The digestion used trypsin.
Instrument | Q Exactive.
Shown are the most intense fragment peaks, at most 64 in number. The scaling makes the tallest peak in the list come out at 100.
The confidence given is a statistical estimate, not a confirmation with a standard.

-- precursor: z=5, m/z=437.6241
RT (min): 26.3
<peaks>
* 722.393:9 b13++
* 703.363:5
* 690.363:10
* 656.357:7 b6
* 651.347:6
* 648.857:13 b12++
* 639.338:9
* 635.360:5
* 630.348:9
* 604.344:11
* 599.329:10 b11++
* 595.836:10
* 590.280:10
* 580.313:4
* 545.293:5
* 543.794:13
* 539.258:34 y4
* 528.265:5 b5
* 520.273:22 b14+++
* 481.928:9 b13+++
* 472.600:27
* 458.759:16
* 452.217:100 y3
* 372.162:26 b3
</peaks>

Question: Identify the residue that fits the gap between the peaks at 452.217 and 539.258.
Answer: Peak-to-peak difference 87.041; matches serine (S), residue mass 87.032.

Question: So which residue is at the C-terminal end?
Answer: R, arginine.

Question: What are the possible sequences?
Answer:
- AHYVGKLENGKVFDSSYNR | 0.99

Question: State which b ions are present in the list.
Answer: b3, b5, b6, b11, b12, b13 and b14.